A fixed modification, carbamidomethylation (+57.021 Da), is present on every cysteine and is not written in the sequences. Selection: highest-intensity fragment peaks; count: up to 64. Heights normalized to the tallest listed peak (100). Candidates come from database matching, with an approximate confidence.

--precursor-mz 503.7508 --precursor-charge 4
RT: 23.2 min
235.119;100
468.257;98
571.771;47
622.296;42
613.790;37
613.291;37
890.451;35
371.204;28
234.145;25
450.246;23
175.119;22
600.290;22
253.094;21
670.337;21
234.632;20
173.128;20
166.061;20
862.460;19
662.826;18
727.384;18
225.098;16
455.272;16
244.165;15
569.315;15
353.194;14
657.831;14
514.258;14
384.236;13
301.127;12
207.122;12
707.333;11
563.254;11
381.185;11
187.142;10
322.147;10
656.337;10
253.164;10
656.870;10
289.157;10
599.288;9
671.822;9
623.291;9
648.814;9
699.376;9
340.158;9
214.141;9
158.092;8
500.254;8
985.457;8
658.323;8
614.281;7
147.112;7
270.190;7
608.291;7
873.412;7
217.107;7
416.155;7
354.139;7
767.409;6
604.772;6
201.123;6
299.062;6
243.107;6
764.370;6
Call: LRNANSAYHDTVAMPHSK
Assignment confidence: firm
Modifications: none | Molecular formula: C85H134N28O27S | Matched intensity: 72% | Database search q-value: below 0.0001 | Measured neutral mass: 2010.974 Da | Stretches of unproven order: L1-R2, S6-A7, A13-M14
Fragment annotation: 147.112: y1 +K, 234.145: y2 +S, 371.204: y3 +H, 468.257: y4 +P, 234.632: y4(2+), 670.337: y6 +AM, 270.190: b2 +LR, 384.236: b3 +N, 455.272: b4 +A, 569.315: b5 +N, 727.384: b7 +SA, 890.451: b8 +Y, 514.258: b9(2+) +H, 571.771: b10(2+) +D, 622.296: b11(2+) +T, 671.822: b12(2+) +V, 353.194: y3-H2O, 450.246: y4-H2O, 253.164: b2-NH3, 873.412: b8-NH3, 563.254: b10-NH3(2+), 613.291: b11-H2O(2+), 662.826: b12-H2O(2+), 862.460: a8, 173.128: TV-CO internal, 201.123: TV internal, 207.122: PH-CO internal, 225.098: HS internal, 235.119: PH internal, 253.094: HD internal, 301.127: YH internal, 354.139: HDT internal, 416.155: YHD internal, 613.790: b11-H2O(2+) M+1

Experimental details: The origin of the sample is Streptomyces peucetius subsp. caesius. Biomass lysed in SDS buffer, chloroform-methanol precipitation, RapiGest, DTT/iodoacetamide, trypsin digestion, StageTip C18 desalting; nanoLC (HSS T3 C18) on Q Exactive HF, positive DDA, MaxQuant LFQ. Proteins were digested with trypsin. Fragmentation was carried out by HCD, with Q Exactive HF as the instrument.